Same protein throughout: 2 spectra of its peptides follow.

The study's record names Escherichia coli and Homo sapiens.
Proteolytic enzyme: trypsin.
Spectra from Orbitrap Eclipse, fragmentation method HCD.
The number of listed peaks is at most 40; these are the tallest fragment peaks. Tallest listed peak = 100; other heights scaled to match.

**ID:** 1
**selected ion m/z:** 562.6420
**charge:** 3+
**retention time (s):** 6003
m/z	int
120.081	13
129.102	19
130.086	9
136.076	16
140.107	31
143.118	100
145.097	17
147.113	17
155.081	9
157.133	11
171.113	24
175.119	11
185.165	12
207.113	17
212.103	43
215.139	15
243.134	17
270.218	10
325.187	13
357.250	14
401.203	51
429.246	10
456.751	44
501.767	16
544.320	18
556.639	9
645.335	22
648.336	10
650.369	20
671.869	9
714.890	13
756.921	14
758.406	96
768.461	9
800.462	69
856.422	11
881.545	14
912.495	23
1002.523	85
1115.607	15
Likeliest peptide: GLSEK[Propionyl]LPEKWESVK
ID confidence: 90%
Peak annotations: y1-H2O (129.10) | y1-NH3 (130.09) | a2 (143.12) | y1 (147.11) | b2 (171.11) | SEK[Propionyl] internal (401.20) | y8^2+ (501.77) | parent-H2O^3+ (556.64) | y5 (648.34) | y10^2+ (650.37) | y11^2+ (714.89) | y12^2+ (758.41) | y8 (1002.52) | y9 (1115.61)

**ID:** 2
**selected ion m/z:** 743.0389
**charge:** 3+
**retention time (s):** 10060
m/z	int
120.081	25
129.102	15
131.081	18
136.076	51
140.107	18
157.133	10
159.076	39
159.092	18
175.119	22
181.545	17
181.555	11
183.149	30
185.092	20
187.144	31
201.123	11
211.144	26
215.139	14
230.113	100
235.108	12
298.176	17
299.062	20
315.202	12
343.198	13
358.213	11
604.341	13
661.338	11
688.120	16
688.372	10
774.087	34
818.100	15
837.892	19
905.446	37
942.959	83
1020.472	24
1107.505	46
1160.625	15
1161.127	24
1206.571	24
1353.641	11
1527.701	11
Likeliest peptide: SAALPIFSSFVSN[Deamidated]WDEATKR
ID confidence: 99%
Peak annotations: imm F (120.08) | a2 (131.08) | b2 (159.08) | imm W (159.09) | y1 (175.12) | LP-CO internal (183.15) | LP internal (211.14) | b3 (230.11) | FS internal (235.11) | a4 (315.20) | b4 (343.20) | PIF internal (358.21) | y5 (604.34) | y14^2+ (837.89) | y7 (905.45) | y16^2+ (942.96) | y8 (1020.47) | y9 (1107.51) | y10 (1206.57) | y11 (1353.64) | y13 (1527.70)

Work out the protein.
Ribosomal L1 domain-containing protein 1 (RSL1D1, O76021, Homo sapiens).

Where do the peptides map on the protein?
GLSEKLPEKWESVK (236-249), SAALPIFSSFVSNWDEATKR (258-277).

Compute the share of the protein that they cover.
Coverage: 34 of 490 residues, 7%.